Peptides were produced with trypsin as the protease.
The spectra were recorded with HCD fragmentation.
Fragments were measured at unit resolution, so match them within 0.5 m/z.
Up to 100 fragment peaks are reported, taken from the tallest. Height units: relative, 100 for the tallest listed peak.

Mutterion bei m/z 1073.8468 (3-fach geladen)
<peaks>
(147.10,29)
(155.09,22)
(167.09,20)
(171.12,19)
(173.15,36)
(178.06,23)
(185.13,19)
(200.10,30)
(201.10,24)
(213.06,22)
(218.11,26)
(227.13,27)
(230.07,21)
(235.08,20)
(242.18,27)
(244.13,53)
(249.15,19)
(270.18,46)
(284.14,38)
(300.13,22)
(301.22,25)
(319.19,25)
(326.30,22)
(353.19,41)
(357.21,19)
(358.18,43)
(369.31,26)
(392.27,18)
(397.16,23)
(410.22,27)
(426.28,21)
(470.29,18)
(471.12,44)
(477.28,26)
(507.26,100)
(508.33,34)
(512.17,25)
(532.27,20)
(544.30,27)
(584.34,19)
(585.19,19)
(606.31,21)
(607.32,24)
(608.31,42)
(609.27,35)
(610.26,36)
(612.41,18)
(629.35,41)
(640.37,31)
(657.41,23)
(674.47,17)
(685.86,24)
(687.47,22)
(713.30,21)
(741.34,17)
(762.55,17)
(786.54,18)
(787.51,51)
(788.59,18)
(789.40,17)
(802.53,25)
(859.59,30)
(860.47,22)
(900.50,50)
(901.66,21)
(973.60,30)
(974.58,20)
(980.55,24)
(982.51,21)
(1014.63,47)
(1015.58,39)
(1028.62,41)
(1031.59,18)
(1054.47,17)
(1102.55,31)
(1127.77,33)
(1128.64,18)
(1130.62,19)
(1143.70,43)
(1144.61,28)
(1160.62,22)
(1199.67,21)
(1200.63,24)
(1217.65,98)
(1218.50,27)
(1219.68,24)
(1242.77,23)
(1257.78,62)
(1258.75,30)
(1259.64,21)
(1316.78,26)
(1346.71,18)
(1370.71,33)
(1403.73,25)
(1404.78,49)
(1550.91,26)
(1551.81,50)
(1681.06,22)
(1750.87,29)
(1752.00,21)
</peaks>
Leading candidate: KDPEGLFLQDNIVAEFSVDENGH(cam)MSATAK (fairly confident)
Modifications: carbamidomethylation on H23
Formula: C139H215N37O49S
Share of listed intensity explained: 43%
Bond coverage: 24 of 28
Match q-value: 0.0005
Identified fragments: 1217.65 y(11) | 1257.78 b(11) | 244.13 b(2) | 787.51 b(7) | 900.50 b(8) | 1143.70 b(10) | 608.31 y(6) | 1028.62 b(9) | 629.35 b(11) 2+ | 1370.71 b(12) | 1102.55 y(10) | 640.37 b(6) | 859.59 y(8) | 973.60 y(9) | 1258.75 b(11) isotope | 147.10 y(1) | 1750.87 y(16) | 1144.61 b(10) isotope | 1218.50 y(11) isotope | 227.13 b(2)-NH3 | 1316.78 y(12) | 1550.91 y(14) | 218.11 y(2) | 477.28 y(5) | 301.22 y(3)-H2O | 1403.73 y(13) | 319.19 y(3) | 802.53 y(7) | 685.86 b(12) 2+ | 1200.63 y(11)-NH3 or b(22)-H2O 2+ | 1160.62 y(21) 2+ | 901.66 b(8) isotope | 1752.00 y(16) isotope | 1199.67 y(11)-H2O | 974.58 y(9) isotope | 171.12 b(3) 2+ | 788.59 b(7) isotope | 612.41 a(6) | 470.29 b(4)